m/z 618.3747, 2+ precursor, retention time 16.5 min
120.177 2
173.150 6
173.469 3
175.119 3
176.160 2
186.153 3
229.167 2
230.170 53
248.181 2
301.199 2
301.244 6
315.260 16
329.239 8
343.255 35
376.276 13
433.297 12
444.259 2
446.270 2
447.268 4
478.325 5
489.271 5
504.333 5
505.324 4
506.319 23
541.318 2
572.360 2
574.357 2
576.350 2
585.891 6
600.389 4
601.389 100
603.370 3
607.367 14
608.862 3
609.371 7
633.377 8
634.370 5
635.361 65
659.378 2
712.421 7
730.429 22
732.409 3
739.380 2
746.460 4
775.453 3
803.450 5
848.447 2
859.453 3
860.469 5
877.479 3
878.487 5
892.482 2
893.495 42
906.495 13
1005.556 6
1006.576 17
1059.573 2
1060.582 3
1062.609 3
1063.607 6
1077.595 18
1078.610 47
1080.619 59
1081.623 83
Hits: {"(tmt)-LYEPAGK(tmt)": 0.99}
Mods: a TMT 6/10/11-plex tag on the N-terminus and a TMT 6/10/11-plex tag on K7 | Mass error: +1.7 ppm | Matched intensity: 54% | Backbone bonds with an ion: 6 of 6 | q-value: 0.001 | Protein match: Amine oxidase (CHLRE_13g572750v5, A0A2K3CZT6) | Position in protein: 405-411 | Organism: Chlamydomonas reinhardtii | Measured neutral mass: 1234.735 Da
Fragment matches:
- 230.170: intact tag
- 301.199: y4++
- 315.260: a1+
- 343.255: b1+
- 376.276: y1+
- 433.297: y2+
- 478.325: a2+
- 504.333: y3+
- 506.319: b2+
- 601.389: y4+
- 607.367: a3+
- 609.371: prec-H2O++
- 635.361: b3+
- 712.421: y5-H2O+
- 730.429: y5+
- 732.409: b4+
- 775.453: a5+
- 803.450: b5+
- 860.469: b6+
- 893.495: y6+

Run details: Source organism: Chlamydomonas reinhardtii. Sample details: material: extracellular vesicles from culture medium. Digestion was done with trypsin. Instrument: Orbitrap Fusion, HCD.